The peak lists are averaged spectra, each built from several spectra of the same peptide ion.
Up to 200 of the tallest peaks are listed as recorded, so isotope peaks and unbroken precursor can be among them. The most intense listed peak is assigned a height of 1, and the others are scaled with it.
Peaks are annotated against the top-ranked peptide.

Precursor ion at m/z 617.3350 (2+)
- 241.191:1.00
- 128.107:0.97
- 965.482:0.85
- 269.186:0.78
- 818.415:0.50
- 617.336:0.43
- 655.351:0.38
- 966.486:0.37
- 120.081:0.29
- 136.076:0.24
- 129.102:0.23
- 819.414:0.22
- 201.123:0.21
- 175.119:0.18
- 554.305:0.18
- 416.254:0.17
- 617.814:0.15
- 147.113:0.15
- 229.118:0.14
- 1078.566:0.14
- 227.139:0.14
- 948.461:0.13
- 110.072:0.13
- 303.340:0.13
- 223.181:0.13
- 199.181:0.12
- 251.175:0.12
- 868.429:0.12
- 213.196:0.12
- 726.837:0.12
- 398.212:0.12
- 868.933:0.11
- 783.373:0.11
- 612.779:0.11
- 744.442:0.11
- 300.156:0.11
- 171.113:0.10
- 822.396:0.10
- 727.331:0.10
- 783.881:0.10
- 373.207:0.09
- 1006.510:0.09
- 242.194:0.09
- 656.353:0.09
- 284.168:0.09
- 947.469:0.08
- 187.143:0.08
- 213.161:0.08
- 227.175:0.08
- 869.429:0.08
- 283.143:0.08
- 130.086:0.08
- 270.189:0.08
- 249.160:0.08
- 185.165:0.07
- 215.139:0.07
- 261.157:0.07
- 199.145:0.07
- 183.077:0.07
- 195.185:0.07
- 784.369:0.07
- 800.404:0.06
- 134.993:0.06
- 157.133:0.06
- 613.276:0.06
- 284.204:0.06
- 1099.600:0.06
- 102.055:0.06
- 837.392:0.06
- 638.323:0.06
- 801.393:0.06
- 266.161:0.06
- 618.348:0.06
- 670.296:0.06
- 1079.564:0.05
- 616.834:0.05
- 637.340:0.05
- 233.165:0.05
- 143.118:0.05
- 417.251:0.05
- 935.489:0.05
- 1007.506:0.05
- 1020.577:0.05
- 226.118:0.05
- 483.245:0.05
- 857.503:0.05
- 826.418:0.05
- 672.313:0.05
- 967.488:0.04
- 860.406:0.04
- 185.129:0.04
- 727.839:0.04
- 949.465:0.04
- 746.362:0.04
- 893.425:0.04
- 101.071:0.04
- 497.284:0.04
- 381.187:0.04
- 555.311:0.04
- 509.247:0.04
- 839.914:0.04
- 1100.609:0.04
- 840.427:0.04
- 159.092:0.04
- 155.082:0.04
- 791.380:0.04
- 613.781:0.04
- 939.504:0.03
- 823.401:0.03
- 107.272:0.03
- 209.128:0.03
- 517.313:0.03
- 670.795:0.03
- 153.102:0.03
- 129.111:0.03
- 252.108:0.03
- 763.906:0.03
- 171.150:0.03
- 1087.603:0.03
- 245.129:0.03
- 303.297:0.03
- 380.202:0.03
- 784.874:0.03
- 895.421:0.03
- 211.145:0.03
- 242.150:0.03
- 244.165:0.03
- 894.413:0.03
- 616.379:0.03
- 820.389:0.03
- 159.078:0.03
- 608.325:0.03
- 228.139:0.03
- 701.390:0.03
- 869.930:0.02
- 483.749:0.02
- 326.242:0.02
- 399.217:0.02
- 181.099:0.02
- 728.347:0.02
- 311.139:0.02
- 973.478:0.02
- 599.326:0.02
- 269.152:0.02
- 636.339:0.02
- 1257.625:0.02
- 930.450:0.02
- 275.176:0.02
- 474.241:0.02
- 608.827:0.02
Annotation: 147.11 = y1 | 284.17 = y2 | 398.21 = y3 | 497.28 = y4 | 554.31 = y5 | 655.35 = y6 | 818.42 = y7 | 965.48 = y8 | 483.25 = y8++ | 1078.57 = y9 | 269.19 = b2 | 416.25 = b3 | 129.10 = y1-H2O | 130.09 = y1-NH3 | 266.16 = y2-H2O | 380.20 = y3-H2O | 381.19 = y3-NH3 | 637.34 = y6-H2O | 638.32 = y6-NH3 | 800.40 = y7-H2O | 801.39 = y7-NH3 | 947.47 = y8-H2O | 948.46 = y8-NH3 | 474.24 = y8-H2O++ | 251.18 = b2-H2O | 128.11 = a1 | 241.19 = a2 | 608.33 = parent-H2O++ | 617.34 = parent++ | 159.08 = internal TG | 233.17 = internal LF-CO | 252.11 = internal NH | 261.16 = internal LF | 283.14 = internal FY-CO | 311.14 = internal FY | 110.07 = H immonium | 120.08 = F immonium | 136.08 = Y immonium | 129.11 = a1 13C | 242.19 = a2 13C | 270.19 = b2 13C | 399.22 = y3 13C | 417.25 = b3 13C | 483.75 = y8++ 13C | 555.31 = y5 13C | 608.83 = parent-H2O++ 13C | 656.35 = y6 13C | 819.41 = y7 13C | 949.47 = y8-NH3 13C | 966.49 = y8 13C | 967.49 = y8 13C2 | 1079.56 = y9 13C
Hits: {"(ac)-ILFYTGVNHK": "99%"}
Formula: C59H88N14O15; Explained intensity: 60%; Backbone bonds with an ion: 9 of 9; Protein: Elongation factor G (fusA, P0A6M8); Residues: 30-39

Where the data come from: Species: Escherichia coli. Fragmented using HCD.